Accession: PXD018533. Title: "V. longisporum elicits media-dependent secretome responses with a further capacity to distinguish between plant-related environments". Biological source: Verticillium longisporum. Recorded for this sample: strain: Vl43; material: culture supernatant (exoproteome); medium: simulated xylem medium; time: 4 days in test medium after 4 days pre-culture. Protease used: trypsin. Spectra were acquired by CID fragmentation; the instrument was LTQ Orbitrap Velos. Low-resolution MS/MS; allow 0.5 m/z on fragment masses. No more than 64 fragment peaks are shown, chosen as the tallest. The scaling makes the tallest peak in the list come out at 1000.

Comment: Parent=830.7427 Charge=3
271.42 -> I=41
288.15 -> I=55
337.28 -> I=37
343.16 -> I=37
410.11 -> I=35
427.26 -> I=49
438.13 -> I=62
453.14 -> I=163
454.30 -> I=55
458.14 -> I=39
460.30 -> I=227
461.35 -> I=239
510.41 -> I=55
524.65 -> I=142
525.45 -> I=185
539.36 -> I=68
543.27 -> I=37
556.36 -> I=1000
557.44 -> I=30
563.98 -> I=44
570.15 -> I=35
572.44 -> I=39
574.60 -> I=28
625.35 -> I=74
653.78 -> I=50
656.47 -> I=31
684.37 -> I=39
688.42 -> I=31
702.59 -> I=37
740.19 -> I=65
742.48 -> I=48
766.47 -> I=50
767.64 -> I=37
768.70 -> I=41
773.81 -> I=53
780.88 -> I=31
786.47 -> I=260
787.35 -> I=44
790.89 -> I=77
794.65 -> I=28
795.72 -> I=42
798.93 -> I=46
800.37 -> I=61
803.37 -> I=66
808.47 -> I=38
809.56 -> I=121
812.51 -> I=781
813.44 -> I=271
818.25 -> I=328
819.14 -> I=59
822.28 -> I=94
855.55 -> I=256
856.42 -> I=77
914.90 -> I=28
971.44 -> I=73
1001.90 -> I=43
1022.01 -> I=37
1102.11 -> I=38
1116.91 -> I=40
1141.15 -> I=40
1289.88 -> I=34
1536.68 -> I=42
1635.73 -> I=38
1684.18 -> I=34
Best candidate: ATTC[Propionamide]TPTAGGSSTVDDVPAIQSAIR
Est. probability: 0.35
What each peak is: y2 = 288.15, y8 = 855.55, y16^2 = 808.47, y20^2 = 971.44, y21^2 = 1022.01, b14^2 = 653.78, b16 = 1536.68, b17 = 1635.73, b23^2 = 1102.11, y5-H2O = 556.36, b8-H2O = 800.37, b17-H2O^2 = 809.56, b8 or b17^2 = 818.25, y5-H2O+i = 557.44, y8+i = 856.42